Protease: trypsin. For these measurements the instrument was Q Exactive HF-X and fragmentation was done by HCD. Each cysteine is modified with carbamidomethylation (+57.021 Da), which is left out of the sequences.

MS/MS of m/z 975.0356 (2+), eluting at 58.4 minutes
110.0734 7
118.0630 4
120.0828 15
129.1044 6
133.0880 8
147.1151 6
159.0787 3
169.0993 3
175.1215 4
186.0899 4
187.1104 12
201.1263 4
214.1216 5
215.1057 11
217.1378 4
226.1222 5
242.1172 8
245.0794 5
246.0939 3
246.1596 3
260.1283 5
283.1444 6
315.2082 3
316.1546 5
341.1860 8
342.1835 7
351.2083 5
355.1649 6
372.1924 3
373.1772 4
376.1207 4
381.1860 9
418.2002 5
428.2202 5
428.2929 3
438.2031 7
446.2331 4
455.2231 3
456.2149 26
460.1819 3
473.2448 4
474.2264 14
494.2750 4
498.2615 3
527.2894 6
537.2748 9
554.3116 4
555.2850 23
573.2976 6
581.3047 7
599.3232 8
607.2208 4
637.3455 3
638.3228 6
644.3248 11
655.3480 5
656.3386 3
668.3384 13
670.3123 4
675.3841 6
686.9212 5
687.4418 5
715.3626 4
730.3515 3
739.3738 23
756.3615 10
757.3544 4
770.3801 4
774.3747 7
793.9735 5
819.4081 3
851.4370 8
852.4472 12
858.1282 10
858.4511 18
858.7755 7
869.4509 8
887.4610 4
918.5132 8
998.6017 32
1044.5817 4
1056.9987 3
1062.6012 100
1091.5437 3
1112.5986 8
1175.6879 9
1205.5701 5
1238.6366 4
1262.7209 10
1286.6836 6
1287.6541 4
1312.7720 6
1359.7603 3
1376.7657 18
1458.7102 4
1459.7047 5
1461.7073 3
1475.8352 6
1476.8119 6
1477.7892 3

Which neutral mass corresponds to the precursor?
In daltons, 1948.057, from (m/z − 1.00728) × 2.

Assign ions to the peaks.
{"147.1151": "y1 +K", "381.1860": "y3 +M(+15.99)S", "494.2750": "y4 +I", "581.3047": "y5 +S", "668.3384": "y6 +S", "739.3738": "y7 +A", "1062.6012": "y10 +PLI", "1175.6879": "y11 +I", "1262.7209": "y12 +S", "1376.7657": "y13 +N", "1475.8352": "y14 +V", "215.1057": "b2 +DV", "316.1546": "b3 +T", "373.1772": "b4 +G", "474.2264": "b5 +T", "573.2976": "b6 +V", "774.3747": "b8 +NS", "887.4610": "b9 +I", "129.1044": "y1-H2O", "998.6017": "y10-CH4SO", "1044.5817": "y10-H2O", "1312.7720": "y13-CH4SO", "355.1649": "b4-H2O", "456.2149": "b5-H2O", "555.2850": "b6-H2O", "670.3123": "b7-NH3", "756.3615": "b8-H2O", "757.3544": "b8-NH3", "869.4509": "b9-H2O", "187.1104": "a2", "446.2331": "a5", "159.0787": "internal TG", "201.1263": "internal VT", "214.1216": "internal VN", "242.1172": "internal TGT-H2O", "260.1283": "internal TGT", "372.1924": "internal GTVN"}

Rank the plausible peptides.
DVTGTVNSIPLIASSIM(+15.99)SK (prob. 0.99)

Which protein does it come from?
Pyrimidine-nucleoside phosphorylase (MX635_09400, A0AAW8RCJ6, Carnobacterium divergens), residues 169 to 187 (shared; other genes: 3).

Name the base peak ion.
Peak at m/z 1062.6012, assigned y10: the last 10 residues (PLIASSIMSK), charge 1+.

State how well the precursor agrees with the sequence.
Theoretical m/z = 975.0166, thus error = +19.5 ppm.

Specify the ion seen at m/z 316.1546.
m/z 316.1546 is due to b3, that is, the first 3 residues (DVT), charge 1+.